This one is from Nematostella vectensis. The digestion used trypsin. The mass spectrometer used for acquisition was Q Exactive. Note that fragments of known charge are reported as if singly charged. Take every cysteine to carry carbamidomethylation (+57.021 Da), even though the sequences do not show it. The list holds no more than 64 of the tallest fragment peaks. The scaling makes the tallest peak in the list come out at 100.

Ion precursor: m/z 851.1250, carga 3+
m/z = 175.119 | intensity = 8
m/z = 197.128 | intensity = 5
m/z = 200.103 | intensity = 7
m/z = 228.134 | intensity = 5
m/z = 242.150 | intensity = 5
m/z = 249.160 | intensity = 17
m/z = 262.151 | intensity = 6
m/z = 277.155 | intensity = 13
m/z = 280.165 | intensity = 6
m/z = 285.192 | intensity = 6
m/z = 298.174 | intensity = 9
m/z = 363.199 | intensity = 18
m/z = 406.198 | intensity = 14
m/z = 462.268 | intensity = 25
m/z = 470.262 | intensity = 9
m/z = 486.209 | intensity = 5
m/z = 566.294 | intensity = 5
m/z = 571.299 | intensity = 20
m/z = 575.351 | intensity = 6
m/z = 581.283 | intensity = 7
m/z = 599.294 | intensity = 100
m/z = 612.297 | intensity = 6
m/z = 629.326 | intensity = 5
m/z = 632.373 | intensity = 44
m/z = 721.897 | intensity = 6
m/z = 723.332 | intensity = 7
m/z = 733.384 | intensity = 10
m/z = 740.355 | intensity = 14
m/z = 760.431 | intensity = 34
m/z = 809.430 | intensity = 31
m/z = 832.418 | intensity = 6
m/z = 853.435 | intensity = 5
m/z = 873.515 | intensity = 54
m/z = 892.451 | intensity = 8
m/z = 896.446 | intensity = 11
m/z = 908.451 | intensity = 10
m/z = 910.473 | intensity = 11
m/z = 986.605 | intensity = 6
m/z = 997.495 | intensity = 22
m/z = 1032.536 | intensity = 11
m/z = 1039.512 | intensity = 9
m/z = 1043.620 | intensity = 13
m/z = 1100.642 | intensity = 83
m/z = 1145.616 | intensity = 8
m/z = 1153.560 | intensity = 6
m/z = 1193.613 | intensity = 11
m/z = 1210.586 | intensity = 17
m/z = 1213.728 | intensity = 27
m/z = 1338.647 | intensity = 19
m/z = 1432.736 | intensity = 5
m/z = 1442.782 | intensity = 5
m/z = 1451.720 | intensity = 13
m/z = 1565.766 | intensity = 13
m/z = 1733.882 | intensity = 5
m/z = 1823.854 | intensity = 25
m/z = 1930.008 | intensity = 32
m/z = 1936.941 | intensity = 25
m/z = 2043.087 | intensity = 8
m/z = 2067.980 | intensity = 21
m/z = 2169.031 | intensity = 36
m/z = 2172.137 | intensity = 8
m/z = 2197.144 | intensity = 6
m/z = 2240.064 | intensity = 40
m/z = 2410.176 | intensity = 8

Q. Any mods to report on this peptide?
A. No.

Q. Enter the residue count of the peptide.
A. 25 amino acid residues.

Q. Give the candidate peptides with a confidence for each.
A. HGFSGIPITENGQLGGILQGIVTSR, near certain

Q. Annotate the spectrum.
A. 175.12: y_1, 228.13: internal-LGG, 242.15: internal-QL, 262.15: y_2, 363.20: y_3, 462.27: y_4, 486.21: b_5, 571.30: a_6, 575.35: y_5, 581.28: b_6-H2O, 599.29: b_6, 612.30: internal-PITENG, 632.37: y_6, 760.43: y_7, 809.43: b_8, 873.52: y_8, 910.47: b_9, 986.61: y_9, 1039.51: b_10, 1043.62: y_10, 1100.64: y_11, 1145.62: b_23^2+, 1153.56: b_11, 1210.59: b_12, 1213.73: y_12, 1338.65: b_13, 1451.72: b_14, 1565.77: b_16, 2172.14: b_22-NH3